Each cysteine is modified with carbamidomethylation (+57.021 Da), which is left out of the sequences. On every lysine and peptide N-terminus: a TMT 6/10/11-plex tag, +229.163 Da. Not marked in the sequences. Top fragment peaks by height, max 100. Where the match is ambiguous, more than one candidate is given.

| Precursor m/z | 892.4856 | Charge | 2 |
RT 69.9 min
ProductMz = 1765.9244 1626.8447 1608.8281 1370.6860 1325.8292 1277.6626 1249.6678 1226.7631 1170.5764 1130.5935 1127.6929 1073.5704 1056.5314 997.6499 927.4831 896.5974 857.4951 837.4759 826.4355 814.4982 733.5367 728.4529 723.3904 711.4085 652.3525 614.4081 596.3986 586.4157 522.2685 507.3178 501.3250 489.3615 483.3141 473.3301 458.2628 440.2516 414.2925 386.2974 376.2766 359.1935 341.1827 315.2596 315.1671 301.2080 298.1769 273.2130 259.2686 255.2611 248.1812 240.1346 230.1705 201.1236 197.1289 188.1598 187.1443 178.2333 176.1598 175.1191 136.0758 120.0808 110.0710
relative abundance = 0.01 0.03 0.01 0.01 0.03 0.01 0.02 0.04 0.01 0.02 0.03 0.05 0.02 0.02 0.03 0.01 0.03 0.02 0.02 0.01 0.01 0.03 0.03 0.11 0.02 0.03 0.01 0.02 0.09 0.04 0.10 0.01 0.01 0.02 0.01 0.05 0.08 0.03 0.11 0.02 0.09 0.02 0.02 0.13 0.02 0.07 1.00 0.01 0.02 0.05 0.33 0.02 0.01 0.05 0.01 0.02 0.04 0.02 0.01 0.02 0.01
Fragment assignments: intact tag (230.1705) | b(1) (301.2080) | y(1) (376.2766) | y(4) (711.4085) | b(3) (501.3250) | b(2) (414.2925) | a(1) (273.2130) | b(8) (1073.5704) | y(2) (507.3178) | b(5) (728.4529) | y(6) (927.4831) | b(6) (857.4951) | a(2) (386.2974) | b(4) (614.4081) | a(3) (473.3301) | y(5) (826.4355) | y(7) (1056.5314) | int. SLN (315.1671) | b(9) (1130.5935) | a(4) (586.4157) | a(10) (1249.6678) | imm. F (120.0808) | b(3)-18 (483.3141) | y(8) (1170.5764) | y(10) (1370.6860) | b(10) (1277.6626) | b(4)-18 (596.3986)
Best hit: ALSLNETDGFMK [0.99]
Calculated monoisotopic mass: 1782.9592 Da
Matched intensity: 43%
Bond coverage: 11 of 11
Source protein: Dihydrolipoyl dehydrogenase (pdhD, P21880)
Location: 389-400
Species: Bacillus subtilis
Precursor neutral mass: 1782.957 Da

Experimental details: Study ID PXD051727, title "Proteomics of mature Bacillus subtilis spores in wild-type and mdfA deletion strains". Source species: Bacillus subtilis PY79. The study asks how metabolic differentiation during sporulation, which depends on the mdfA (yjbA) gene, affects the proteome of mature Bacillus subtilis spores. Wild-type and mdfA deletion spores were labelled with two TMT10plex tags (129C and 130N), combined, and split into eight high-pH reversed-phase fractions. Sample conditions: strain: PY79; material: mature spores; extract: high pH reversed-phase peptide fraction; fraction: 4. Enzyme used for proteolysis: trypsin. Data were collected on Orbitrap Fusion.